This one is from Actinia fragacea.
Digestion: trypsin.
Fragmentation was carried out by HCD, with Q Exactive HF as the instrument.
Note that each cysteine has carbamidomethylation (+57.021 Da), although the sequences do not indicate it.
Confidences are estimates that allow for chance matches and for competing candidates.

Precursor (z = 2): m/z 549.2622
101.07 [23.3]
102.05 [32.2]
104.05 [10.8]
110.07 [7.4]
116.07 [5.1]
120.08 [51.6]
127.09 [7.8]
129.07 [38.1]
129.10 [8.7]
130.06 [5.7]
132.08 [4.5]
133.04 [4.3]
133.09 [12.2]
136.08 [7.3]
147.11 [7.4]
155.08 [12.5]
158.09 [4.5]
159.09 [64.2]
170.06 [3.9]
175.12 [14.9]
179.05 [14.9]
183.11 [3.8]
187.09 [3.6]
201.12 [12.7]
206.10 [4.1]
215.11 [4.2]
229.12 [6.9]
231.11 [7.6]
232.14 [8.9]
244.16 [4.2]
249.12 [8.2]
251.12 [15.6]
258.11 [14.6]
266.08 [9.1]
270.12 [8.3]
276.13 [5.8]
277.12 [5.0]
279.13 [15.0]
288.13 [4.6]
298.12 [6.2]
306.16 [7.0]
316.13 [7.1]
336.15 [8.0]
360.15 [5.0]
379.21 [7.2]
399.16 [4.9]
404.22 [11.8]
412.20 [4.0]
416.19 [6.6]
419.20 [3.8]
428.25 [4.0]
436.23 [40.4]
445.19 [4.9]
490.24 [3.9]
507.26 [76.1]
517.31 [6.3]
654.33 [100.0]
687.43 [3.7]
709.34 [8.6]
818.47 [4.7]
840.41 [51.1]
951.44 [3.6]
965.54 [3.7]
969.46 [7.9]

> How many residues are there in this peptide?
Residue count: 10.

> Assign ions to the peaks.
175.12	y(1) +R
232.14	y(2) +G
379.21	y(3) +F
436.23	y(4) +G
507.26	y(5) +A
654.33	y(6) +F
840.41	y(7) +W
969.46	y(8) +E
129.07	b(2) +GA
258.11	b(3) +E
158.09	y(1)-NH3
215.11	y(2)-NH3
419.20	y(4)-NH3
490.24	y(5)-NH3
412.20	y(7)-NH3²⁺
951.44	y(8)-H2O
101.07	a(2)
276.13	int. FAG
288.13	int. EW-CO
298.12	int. EW-H2O
316.13	int. EW
102.05	immonium E
120.08	immonium F
159.09	immonium W

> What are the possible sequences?
GAEWFAGFGR - 99%

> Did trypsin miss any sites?
Missed cleavages: none.

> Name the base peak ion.
m/z 654.33 is y(6): the last 6 residues (FAGFGR), charge 1+.

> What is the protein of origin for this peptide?
NADH dehydrogenase [ubiquinone] flavoprotein 1, mitochondrial (LOC116304682, A0A6P8ITQ9, Actinia tenebrosa), residues 269 to 278.

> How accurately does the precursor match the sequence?
A theoretical m/z of 549.2618 puts the error at +0.7 ppm.